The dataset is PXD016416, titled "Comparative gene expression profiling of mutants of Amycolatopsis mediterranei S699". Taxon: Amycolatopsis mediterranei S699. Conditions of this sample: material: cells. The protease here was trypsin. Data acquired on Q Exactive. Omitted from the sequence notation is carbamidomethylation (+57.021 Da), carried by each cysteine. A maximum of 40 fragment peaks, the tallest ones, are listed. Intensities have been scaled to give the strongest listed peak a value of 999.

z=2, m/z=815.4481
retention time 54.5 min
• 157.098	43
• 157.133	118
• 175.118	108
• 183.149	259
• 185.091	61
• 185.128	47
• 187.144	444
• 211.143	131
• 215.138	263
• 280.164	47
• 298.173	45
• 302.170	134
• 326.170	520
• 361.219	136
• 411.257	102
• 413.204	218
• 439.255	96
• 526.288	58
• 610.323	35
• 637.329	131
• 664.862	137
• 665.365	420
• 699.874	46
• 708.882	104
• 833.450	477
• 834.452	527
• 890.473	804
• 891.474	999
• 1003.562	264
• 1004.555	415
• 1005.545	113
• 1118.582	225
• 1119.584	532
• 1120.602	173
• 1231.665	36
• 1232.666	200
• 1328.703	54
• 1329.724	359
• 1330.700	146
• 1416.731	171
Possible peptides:
- TLSPLDLGPVFESVR [near certain, 99%]
Modifications: none
Formula: C74H120N18O23
Theoretical neutral mass: 1628.8774 Da
Explained intensity: 46%
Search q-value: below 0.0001
Species: Amycolatopsis mediterranei
Measured neutral mass: 1628.882 Da
Residues whose order the peaks leave open: T1-L2, P9-V10, F11-E12, S13-V14
Ions assigned: y1 = 175.118 | a2 = 187.144 | b2 = 215.138 | LSP-H2O internal = 280.164 | LSP internal = 298.173 | b3 = 302.170 | PLD internal = 326.170 | y3 = 361.219 | LSPL internal = 411.257 | SPLD internal = 413.204 | PLDL internal = 439.255 | y5 = 637.329 | y12++ = 664.862 | y7 = 833.450 | y8 = 890.473 | y9 = 1003.562 | y10 = 1118.582 | y11 = 1231.665